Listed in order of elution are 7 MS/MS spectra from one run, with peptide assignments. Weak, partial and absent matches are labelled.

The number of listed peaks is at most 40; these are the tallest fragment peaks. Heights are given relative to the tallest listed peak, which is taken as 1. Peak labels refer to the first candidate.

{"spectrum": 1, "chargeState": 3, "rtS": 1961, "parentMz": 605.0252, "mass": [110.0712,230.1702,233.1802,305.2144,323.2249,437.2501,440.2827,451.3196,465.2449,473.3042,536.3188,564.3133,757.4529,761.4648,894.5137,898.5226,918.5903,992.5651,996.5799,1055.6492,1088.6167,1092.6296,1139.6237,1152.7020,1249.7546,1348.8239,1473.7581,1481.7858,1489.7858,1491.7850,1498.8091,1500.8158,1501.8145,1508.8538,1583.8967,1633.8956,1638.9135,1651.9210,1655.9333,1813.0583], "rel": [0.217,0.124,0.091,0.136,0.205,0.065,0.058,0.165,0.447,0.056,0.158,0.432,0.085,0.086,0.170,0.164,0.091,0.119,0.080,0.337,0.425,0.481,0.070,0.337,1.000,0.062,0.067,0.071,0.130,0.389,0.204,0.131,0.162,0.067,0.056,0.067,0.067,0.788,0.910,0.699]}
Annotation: no assignments
Putative peptide: no confident match

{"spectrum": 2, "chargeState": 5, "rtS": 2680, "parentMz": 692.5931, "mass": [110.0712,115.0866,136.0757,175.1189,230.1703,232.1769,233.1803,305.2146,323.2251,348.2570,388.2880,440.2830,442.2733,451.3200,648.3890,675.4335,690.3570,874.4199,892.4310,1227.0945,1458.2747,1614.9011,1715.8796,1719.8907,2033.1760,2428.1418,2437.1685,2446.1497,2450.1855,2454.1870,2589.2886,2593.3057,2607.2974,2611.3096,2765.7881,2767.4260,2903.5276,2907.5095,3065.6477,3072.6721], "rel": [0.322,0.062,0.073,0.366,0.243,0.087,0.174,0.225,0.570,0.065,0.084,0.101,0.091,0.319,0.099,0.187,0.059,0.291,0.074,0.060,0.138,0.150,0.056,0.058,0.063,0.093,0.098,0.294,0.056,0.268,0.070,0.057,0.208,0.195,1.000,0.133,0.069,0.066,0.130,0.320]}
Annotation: no assignments
Putative peptide: not identified

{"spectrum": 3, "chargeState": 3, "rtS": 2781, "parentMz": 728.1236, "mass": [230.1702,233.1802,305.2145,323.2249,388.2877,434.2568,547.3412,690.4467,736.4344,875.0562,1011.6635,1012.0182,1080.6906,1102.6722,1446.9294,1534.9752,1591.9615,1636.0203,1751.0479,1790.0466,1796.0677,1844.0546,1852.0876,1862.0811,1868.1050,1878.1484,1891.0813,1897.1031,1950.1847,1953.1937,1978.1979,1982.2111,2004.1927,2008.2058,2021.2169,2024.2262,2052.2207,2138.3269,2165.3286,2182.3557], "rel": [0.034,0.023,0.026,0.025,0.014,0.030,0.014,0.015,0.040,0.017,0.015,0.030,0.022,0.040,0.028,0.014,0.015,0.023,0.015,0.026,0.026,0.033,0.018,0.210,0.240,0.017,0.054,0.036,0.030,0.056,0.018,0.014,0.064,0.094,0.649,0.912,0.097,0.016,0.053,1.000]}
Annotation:
736.4344,y4+
1102.6722,y7+ +PLR
1534.9752,y8+ +K[TMTpro]
1636.0203,y9+ +T
875.0562,y10++ +I
434.2568,b1+ +[TMTpro]-E
547.3412,b2+ +I
1080.6906,b4+ +TK[TMTpro]
1446.9294,b7+ +PLR
2182.3557,precursor+
305.2145,intact tag
Putative peptide: [TMTpro]-EITK[TMTpro]PLRPMGK[TMTpro], 0.90

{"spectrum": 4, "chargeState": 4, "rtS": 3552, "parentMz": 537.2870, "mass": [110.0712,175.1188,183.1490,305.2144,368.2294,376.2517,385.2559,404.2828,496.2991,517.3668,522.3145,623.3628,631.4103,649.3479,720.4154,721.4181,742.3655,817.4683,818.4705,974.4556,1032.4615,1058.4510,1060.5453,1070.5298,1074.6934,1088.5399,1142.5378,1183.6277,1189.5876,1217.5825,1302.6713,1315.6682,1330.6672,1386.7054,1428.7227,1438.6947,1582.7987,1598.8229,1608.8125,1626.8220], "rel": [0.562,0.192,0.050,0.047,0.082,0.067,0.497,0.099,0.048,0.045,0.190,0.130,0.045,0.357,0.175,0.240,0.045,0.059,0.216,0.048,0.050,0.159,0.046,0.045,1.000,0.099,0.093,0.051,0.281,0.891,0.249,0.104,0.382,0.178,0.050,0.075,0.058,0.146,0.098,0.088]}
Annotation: no assignments
Putative peptide: no peptide assigned

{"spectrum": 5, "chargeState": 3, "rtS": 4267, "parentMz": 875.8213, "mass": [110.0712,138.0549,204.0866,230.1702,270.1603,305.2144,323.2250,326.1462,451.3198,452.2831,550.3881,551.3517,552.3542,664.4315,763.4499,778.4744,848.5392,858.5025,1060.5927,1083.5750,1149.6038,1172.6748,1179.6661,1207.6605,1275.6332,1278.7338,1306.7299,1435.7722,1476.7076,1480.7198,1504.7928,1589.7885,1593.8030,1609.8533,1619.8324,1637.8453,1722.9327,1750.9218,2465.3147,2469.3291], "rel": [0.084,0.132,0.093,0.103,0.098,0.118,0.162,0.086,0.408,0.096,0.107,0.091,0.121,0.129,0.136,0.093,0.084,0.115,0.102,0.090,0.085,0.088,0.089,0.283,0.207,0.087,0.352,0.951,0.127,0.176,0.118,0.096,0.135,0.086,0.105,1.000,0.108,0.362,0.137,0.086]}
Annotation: no assignments
Putative peptide: unknown

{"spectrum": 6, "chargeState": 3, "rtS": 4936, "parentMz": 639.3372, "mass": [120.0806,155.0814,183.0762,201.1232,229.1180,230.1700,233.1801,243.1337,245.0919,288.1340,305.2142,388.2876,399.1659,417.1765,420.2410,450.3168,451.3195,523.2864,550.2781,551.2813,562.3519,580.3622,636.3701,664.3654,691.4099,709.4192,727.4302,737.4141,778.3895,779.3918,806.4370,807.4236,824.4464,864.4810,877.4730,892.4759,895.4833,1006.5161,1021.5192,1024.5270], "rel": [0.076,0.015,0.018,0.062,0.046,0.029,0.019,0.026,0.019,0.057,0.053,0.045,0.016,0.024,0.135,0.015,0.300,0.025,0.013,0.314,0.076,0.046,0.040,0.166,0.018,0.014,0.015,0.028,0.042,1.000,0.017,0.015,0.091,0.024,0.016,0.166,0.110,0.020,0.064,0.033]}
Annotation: no assignments
Putative peptide: unknown

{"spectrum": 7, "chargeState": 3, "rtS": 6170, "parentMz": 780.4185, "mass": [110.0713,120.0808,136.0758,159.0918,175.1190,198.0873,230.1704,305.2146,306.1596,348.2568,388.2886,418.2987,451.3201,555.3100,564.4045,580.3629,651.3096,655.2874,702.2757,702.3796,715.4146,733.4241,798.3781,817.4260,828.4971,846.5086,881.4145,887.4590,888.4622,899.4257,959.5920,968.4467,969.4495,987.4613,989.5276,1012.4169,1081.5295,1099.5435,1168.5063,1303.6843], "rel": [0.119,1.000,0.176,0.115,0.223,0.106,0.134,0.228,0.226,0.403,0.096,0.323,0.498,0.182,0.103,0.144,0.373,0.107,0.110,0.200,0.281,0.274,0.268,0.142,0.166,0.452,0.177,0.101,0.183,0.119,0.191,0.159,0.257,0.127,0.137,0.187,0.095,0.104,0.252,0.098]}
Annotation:
175.1190,y1+ +R
306.1596,y2+ +M
655.2874,y5+ +FSD
1012.4169,y9+
1168.5063,y11+ +GV
418.2987,b1+ +[TMTpro]-L
733.4241,b4+ +PMS
846.5086,b5+ +I
959.5920,b6+ +I
715.4146,b4-H2O+
828.4971,b5-H2O+
120.0808,F immonium
305.2146,intact tag
Putative peptide: [TMTpro]-LPMSIIIVGVGNADFSDMR, 0.99

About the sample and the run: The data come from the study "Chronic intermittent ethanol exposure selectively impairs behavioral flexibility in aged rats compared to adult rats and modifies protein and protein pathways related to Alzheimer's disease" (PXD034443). Biological source: Rattus norvegicus. Conditions of this sample: material: hippocampus; time: aged (70 weeks old at start); tmt mix: ethanol gavage and water gavage rats; fraction: 20. For digestion, trypsin was used. The mass spectrometer was Q Exactive HF.